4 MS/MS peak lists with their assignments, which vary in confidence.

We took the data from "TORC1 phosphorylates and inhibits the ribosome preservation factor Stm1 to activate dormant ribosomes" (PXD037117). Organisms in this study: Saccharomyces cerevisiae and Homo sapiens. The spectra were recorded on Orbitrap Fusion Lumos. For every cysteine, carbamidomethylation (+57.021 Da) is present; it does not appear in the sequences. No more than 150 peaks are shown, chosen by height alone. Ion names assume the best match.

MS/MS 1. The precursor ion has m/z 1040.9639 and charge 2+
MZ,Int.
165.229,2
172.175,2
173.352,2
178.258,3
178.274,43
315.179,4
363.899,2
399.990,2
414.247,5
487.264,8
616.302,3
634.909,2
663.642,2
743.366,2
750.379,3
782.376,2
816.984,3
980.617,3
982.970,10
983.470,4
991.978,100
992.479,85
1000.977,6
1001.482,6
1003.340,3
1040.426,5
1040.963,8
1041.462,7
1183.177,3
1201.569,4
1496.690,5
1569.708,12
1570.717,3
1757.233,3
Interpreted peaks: no assignments
Ranking: unidentified

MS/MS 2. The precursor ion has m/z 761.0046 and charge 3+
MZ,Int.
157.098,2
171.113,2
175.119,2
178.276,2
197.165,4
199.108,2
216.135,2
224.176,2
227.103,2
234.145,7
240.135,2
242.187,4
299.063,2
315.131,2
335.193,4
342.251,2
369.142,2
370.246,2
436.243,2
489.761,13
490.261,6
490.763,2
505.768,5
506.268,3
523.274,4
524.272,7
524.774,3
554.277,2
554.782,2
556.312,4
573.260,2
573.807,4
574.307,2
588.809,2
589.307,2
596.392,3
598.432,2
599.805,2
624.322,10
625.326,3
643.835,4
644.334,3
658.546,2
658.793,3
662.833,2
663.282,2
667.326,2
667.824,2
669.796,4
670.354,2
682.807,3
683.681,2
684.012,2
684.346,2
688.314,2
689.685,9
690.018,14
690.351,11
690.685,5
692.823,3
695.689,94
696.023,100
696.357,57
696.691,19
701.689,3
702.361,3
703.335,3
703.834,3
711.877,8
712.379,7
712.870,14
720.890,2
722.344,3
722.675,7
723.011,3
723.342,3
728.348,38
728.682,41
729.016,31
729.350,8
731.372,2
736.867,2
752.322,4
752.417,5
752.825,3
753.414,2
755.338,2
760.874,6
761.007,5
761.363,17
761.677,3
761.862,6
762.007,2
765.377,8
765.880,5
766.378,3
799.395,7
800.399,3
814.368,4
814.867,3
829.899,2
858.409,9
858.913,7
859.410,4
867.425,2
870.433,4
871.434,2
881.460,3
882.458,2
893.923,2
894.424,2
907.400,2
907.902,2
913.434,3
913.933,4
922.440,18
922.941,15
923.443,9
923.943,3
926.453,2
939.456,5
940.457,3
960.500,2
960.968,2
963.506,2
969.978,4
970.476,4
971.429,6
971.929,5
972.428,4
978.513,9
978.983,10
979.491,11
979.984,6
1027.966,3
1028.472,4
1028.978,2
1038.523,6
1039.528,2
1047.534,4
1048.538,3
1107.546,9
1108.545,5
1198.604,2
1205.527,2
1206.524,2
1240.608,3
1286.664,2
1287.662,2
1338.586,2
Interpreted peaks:
y2-H2O+: 216.135
b2-H2O+: 224.176
y2+: 234.145
b2+: 242.187
internal GAGE: 315.131
y3+: 335.193
a4+: 342.251
b4+: 370.246
y4+: 436.243
y9++: 489.761
y9++ 13C: 490.261
y9++ 13C2: 490.763
y5+: 523.274
y10-H3PO4++: 524.272
y10-H3PO4++ 13C: 524.774
b6+: 556.312
y10++: 573.260
y11-H3PO4++: 573.807
y11-H3PO4++ 13C: 574.307
y6+: 624.322
y6+ 13C: 625.326
internal PEKTST: 644.334
b8+: 670.354
y13-H3PO4++: 692.823
parent-H3PO4+++: 728.348
parent-H3PO4+++ 13C: 728.682
parent-H3PO4+++ 13C2: 729.016
parent-H3PO4+++ 13C3: 729.350
y7+: 752.417
y7+ 13C: 753.414
parent-NH3+++: 755.338
parent+++: 761.007
b9+: 799.395
b9+ 13C: 800.399
y16-H3PO4++: 814.368
y16-H3PO4++ 13C: 814.867
b10+: 870.433
b10+ 13C: 871.434
y8+: 881.460
y8+ 13C: 882.458
y18-H3PO4++: 907.400
y18-H3PO4++ 13C: 907.902
b11-H3PO4+: 939.456
b11-H3PO4+ 13C: 940.457
y9-H2O+: 960.500
y20-H3PO4++: 971.429
y20-H3PO4++ 13C: 971.929
y20-H3PO4++ 13C2: 972.428
y9+: 978.513
y21-H3PO4++: 1027.966
y21-H3PO4++ 13C: 1028.472
y21-H3PO4++ 13C2: 1028.978
b12-H3PO4+: 1038.523
b12-H3PO4+ 13C: 1039.528
y10-H3PO4+: 1047.534
y10-H3PO4+ 13C: 1048.538
b13-H3PO4+: 1205.527
b13-H3PO4+ 13C: 1206.524
Ranking:
1. KLGAGEGGEAS(ph)VS(ph)PEKTSTTSK (confidence 99%)

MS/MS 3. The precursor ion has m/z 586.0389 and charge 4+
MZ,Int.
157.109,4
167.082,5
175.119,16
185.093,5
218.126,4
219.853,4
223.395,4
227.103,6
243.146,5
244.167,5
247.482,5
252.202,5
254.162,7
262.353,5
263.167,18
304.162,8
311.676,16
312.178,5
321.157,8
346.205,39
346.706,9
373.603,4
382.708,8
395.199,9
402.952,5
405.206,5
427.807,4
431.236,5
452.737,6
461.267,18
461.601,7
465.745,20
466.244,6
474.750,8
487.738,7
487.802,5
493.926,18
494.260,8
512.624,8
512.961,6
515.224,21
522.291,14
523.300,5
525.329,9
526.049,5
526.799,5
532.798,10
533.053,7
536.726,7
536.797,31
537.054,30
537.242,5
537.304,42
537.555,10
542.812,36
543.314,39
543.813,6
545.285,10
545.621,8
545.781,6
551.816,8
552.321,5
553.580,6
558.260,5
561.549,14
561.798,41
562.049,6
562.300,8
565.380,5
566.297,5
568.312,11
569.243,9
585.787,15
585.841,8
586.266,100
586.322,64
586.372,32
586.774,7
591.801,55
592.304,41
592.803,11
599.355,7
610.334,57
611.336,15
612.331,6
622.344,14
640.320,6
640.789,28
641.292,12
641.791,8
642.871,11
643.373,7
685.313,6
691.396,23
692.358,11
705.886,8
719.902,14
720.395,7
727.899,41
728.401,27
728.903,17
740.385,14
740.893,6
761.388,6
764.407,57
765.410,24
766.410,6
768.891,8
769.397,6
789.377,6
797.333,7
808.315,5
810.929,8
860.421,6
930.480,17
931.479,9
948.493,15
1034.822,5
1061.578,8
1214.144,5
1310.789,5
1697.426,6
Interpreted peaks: no assignments
Ranking: unidentified

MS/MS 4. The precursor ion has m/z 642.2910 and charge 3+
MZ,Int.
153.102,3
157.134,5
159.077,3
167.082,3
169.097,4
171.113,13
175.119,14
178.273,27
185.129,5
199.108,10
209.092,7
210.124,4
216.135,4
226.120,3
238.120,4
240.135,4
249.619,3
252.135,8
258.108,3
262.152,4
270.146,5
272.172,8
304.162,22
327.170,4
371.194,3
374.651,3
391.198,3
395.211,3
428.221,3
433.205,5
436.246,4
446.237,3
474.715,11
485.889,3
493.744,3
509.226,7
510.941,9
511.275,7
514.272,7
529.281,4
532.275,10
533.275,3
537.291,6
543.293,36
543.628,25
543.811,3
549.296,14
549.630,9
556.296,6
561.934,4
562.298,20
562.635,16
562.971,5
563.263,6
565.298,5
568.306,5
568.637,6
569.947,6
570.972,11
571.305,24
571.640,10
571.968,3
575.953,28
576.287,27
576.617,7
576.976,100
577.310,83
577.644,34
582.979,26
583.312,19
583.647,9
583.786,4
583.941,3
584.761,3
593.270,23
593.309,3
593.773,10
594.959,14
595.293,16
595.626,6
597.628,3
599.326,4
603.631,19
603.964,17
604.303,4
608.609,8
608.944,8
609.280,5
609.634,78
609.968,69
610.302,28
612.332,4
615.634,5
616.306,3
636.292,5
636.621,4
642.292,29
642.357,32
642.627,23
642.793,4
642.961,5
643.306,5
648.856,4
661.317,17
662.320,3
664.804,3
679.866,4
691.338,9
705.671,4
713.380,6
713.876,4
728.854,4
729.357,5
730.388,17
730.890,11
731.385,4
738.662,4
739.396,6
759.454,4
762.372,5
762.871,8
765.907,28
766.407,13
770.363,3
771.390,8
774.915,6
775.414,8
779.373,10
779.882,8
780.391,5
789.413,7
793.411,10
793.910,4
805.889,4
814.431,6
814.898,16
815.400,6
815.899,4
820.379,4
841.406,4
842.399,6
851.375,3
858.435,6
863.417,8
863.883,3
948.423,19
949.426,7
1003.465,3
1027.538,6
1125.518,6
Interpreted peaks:
a2+: 171.113
y1+: 175.119
b2+: 199.108
b3-H2O+: 252.135
b3+: 270.146
y2+: 304.162
b4+: 371.194
y6++: 395.211
y3+: 433.205
b8-H3PO4++: 436.246
y4+: 532.275
y4+ 13C: 533.275
b10-H3PO4++: 583.786
y14+++: 608.609
y14+++ 13C: 608.944
y14+++ 13C2: 609.280
parent-H3PO4+++: 609.634
parent-H3PO4+++ 13C: 609.968
parent-H3PO4+++ 13C2: 610.302
parent-H2O+++: 636.292
parent-H2O+++ 13C: 636.621
parent+++: 642.292
parent+++ 13C: 642.627
parent+++ 13C2: 642.961
parent+++ 13C3: 643.306
y5+: 661.317
y5+ 13C: 662.320
y10-H3PO4++: 664.804
y11-H3PO4++: 728.854
y11-H3PO4++ 13C: 729.357
b13-H3PO4++: 762.372
b13-H3PO4++ 13C: 762.871
y12-H3PO4++: 779.373
y12-H3PO4++ 13C: 779.882
y12-H3PO4++ 13C2: 780.391
y6+: 789.413
y13-H3PO4++: 814.898
y13-H3PO4++ 13C: 815.400
y13-H3PO4++ 13C2: 815.899
y7-H3PO4+: 858.435
y14-H3PO4++: 863.417
y13++: 863.883
Ranking:
1. TPATKRS(ph)FS(ph)KEVEER (confidence 98%)